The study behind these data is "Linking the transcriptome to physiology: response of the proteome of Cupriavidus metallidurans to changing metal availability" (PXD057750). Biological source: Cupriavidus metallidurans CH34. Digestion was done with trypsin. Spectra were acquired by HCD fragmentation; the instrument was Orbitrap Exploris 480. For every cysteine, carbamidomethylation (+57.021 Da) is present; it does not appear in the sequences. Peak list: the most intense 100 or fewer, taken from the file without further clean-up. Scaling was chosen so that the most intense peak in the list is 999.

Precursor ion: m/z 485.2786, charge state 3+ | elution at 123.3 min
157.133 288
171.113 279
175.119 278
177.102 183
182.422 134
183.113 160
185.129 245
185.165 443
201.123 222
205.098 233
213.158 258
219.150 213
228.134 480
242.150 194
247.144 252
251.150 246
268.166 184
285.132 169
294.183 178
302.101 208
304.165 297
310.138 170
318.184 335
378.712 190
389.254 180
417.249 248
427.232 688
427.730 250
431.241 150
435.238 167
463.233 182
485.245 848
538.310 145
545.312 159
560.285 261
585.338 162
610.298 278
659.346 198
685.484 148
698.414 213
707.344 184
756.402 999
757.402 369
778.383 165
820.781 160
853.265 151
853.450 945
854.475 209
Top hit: LGFVIAPPDLHFK
Probability correct: 99%
Modifications: none
Monoisotopic mass: 1452.8129 Da
Cleavages seen: 8 of 12
Protein's organism: Cupriavidus metallidurans
Neutral mass: 1452.814 Da
Order taken from the database: L1-G2, I5-A6, D9-L10, F12-K13
Ions assigned: b2 171.113, y2 294.183, GFV internal 304.165, PPD internal 310.138, b3 318.184, y6++ 378.712, a4 389.254, b4 417.249, y7++ 427.232, y7++ isotope 427.730, y3 431.241, PDLH internal 463.233, PPDLH internal 560.285, PDLHF internal 610.298, y5 659.346, b7 698.414, y6 756.402, y6 isotope 757.402, y7 853.450